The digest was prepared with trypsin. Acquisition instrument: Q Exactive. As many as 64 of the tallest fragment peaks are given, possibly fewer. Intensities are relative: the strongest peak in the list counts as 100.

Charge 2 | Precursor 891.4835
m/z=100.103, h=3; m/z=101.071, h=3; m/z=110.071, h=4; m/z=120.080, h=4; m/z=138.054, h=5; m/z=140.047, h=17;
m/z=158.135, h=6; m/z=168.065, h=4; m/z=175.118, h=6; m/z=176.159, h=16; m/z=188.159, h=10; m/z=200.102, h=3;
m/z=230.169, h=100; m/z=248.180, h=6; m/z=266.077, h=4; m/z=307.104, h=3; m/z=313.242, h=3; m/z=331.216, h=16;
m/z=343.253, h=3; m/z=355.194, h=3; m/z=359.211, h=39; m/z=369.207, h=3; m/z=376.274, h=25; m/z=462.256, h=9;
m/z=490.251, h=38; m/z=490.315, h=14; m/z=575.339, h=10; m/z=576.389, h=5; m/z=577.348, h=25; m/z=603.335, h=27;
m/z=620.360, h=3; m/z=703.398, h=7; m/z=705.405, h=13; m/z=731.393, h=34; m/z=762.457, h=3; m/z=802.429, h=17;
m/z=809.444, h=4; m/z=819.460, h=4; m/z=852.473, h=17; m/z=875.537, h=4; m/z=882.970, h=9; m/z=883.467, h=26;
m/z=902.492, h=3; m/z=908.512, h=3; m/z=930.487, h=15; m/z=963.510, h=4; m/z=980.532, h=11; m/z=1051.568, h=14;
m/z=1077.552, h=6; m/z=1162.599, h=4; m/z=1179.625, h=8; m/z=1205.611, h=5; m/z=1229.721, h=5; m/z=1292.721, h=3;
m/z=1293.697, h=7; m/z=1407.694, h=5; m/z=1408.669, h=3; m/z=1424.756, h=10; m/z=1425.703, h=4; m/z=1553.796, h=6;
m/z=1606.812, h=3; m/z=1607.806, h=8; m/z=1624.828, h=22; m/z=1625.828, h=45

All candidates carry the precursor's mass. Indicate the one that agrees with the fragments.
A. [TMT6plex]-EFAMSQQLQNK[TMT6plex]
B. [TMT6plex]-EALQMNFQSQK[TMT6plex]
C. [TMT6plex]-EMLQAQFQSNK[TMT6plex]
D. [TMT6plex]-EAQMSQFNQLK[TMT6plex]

Which one? C, [TMT6plex]-EMLQAQFQSNK[TMT6plex].

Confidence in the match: firm, 99%
Labelled peaks: Imm-Q at 101.07 | Imm-F at 120.08 | int QA at 200.10 | whole tag at 230.17 | a1 at 331.22 | b1 at 359.21 | y1 at 376.27 | a2 at 462.26 | b2 at 490.25 | y2 at 490.32 | a3 at 575.34 | y3 at 577.35 | b3 at 603.34 | a4 at 703.40 | y4 at 705.41 | b4 at 731.39 | b5 at 802.43 | y5 at 852.47 | precursor-NH3++ at 882.97 | a6 at 902.49 | b6 at 930.49 | y6-NH3 at 963.51 | y6 at 980.53 | y7 at 1051.57 | b7 at 1077.55 | y8-NH3 at 1162.60 | y8 at 1179.63 | b8 at 1205.61 | y9 at 1292.72